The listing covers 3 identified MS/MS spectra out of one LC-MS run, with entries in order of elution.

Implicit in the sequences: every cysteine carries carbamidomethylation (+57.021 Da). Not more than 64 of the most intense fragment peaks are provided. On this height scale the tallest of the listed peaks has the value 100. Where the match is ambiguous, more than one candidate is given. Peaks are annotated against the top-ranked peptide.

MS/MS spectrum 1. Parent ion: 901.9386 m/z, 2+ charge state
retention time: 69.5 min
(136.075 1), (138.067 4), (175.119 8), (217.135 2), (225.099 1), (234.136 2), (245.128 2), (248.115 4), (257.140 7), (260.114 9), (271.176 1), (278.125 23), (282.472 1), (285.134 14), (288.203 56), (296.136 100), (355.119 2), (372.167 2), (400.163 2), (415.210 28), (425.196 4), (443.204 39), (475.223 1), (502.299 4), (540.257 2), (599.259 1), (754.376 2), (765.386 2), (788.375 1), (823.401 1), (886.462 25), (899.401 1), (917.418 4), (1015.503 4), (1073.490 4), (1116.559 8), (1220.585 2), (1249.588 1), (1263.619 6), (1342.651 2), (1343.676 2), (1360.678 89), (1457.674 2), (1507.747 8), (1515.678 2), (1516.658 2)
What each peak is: y1 at 175.119, y2 at 288.203, y4 at 502.299, y8 at 886.462, y9 at 1015.503, y10 at 1116.559, y11 at 1263.619, y12 at 1360.678, y13 at 1507.747, y13²⁺ at 754.376, b3 at 296.136, b4 at 443.204, b5 at 540.257, b7 at 788.375, b8 at 917.418, b14 at 1515.678, y2-NH3 at 271.176, b3-H2O at 278.125, b4-H2O at 425.196, b8-H2O at 899.401, a4 at 415.210, int. FP-CO at 217.135, int. SH at 225.099, int. FP at 245.128, int. HF-CO at 257.140, int. HF at 285.134, int. SHF at 372.167, int. PFTE at 475.223
Ranking:
- ASHFPFTEPSAEVDIR (99%)
Modifications: none
Precursor mass error: -0.5 ppm
Explained intensity: 91%
Bond coverage: 9 of 15
Source protein: Phenylalanine--tRNA ligase alpha subunit (pheS, A1B4B8)

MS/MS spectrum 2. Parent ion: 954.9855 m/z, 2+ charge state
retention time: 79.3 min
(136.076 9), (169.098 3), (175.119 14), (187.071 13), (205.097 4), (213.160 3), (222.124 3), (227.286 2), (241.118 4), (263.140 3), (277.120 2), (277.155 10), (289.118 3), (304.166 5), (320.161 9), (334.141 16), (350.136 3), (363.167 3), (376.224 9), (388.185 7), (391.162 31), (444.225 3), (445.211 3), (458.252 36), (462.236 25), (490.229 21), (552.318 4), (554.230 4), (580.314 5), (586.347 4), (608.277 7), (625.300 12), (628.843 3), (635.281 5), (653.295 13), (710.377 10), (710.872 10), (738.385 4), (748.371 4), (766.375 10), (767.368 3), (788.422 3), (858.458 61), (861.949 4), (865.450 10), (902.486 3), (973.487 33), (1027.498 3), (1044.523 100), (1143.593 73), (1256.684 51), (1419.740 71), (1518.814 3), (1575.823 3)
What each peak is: y1 at 175.119, y3 at 458.252, y4 at 586.347, y7 at 858.458, y8 at 973.487, y9 at 1044.523, y10 at 1143.593, y11 at 1256.684, y11²⁺ at 628.843, y12 at 1419.740, y12²⁺ at 710.377, y13 at 1518.814, y14 at 1575.823, y14²⁺ at 788.422, y15²⁺ at 861.949, b2 at 187.071, b3 at 334.141, b4 at 391.162, b5 at 490.229, b6 at 653.295, b7 at 766.375, b8 at 865.450, y9-NH3 at 1027.498, b6-H2O at 635.281, b7-H2O at 748.371, a4 at 363.167, a5 at 462.236, a6 at 625.300, a7 at 738.385, int. FG at 205.097, int. LV at 213.160, int. VY at 263.140, int. EF at 277.120, int. YL at 277.155, int. FGV at 304.166, int. GVY at 320.161, int. VYL at 376.224, imm(Y) at 136.076
Ranking:
- GEFGVYLVADGTNKPWR (99%)
Modifications: none
Precursor mass error: +1.8 ppm
Explained intensity: 91%
Bond coverage: 12 of 16
Source protein: NADH-quinone oxidoreductase subunit D (nuoD, A1B495)

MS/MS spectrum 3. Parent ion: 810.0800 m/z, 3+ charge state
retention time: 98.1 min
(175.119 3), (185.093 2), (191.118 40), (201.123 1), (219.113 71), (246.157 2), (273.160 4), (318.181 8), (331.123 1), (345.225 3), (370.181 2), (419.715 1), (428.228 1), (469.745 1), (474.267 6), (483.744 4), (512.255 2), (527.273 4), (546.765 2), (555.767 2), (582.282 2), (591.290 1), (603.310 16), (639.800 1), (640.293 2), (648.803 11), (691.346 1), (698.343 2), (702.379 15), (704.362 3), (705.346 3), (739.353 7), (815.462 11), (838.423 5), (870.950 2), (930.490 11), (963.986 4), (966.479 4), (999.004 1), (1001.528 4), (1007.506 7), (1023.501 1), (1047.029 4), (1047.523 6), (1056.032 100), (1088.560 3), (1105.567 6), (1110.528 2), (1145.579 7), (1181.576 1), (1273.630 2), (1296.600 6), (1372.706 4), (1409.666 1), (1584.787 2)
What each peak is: y1 at 175.119, y2 at 246.157, y3 at 345.225, y4 at 474.267, y5 at 603.310, y6 at 702.379, y7 at 815.462, y8 at 930.490, y9 at 1001.528, y10 at 1088.560, y11 at 1145.579, y12 at 1273.630, y13 at 1372.706, y15 at 1584.787, y16²⁺ at 870.950, y17²⁺ at 963.986, y18²⁺ at 1007.506, y19²⁺ at 1056.032, y20²⁺ at 1105.567, b2 at 219.113, b3 at 318.181, y19-H2O²⁺ at 1047.029, y19-NH3²⁺ at 1047.523, b13-H2O²⁺ at 705.346, a2 at 191.118, int. PS at 185.093, int. GSAD at 331.123, int. PSWR at 527.273, int. PSWRPD at 739.353
Ranking:
- AFVPSWRPDVQGSADLVEEVAR (99%)
Modifications: none
Precursor mass error: -0.0 ppm
Explained intensity: 85%
Bond coverage: 19 of 21
Source protein: Phenylalanine--tRNA ligase beta subunit (pheT, A1B4B0)

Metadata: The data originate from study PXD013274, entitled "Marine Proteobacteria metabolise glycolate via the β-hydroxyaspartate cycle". This sample is of Paracoccus denitrificans PD1222 origin. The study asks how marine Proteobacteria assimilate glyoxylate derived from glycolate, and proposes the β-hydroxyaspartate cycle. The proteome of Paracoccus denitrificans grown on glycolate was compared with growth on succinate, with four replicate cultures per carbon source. Conditions of this sample: strain: PD1222; material: cells; time: mid-exponential phase; extract: SDS lysate, tryptic peptides (SP3). The sample was digested using trypsin. The experiment used Q Exactive as its mass spectrometer.